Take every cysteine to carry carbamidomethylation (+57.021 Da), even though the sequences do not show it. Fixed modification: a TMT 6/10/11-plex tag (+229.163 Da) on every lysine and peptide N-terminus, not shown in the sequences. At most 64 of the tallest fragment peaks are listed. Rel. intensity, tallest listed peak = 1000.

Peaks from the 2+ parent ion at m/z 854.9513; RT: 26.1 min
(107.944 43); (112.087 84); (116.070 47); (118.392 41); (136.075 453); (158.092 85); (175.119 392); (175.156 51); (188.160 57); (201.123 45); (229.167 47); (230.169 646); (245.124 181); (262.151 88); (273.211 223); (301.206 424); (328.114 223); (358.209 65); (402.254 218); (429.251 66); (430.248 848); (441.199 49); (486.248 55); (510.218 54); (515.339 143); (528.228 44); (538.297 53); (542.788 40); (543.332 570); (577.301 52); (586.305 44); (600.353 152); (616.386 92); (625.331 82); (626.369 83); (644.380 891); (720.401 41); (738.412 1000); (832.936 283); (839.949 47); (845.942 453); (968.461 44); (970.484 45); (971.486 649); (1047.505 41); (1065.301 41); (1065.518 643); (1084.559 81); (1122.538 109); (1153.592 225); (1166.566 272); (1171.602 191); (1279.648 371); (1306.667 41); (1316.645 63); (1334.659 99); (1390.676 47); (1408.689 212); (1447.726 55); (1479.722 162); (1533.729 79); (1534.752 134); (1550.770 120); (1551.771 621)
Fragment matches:
175.119	y1
262.151	y2
538.297	y4
625.331	y5
738.412	y6
968.461	y8
1065.518	y9
1166.566	y10
1279.648	y11
1408.689	y12
301.206	b1
430.248	b2
543.332	b3
644.380	b4
971.486	b7
1084.559	b8
1171.602	b9
1334.659	b10
158.092	y1-17
245.124	y2-17
358.209	y3-17
720.401	y6-18
1047.505	y9-18
1390.676	y12-18
626.369	b4-18
1153.592	b9-18
1316.645	b10-18
273.211	a1
402.254	a2
515.339	a3
616.386	a4
1306.667	a10
845.942	precursor-18^2
201.123	LS internal
328.114	PDD internal
441.199	PDDL internal
528.228	PDDLS internal
112.087	immonium R-17
136.075	immonium Y
230.169	cleaved tag
Hits: {"AELTPDDLSYISR": 0.99}
PTMs: only the fixed ones
Formula: C72[13C]4H122N17[15N]O26
Intensity explained: 81%
Bond coverage: 11 of 12
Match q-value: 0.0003
Taxon: Gallus gallus

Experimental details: Source organism: Gallus gallus. Conditions of this sample: strain: specific-pathogen-free chicken; material: bursa of Fabricius; fraction: 5. The sample was digested using trypsin. Measured on Q Exactive Plus (HCD).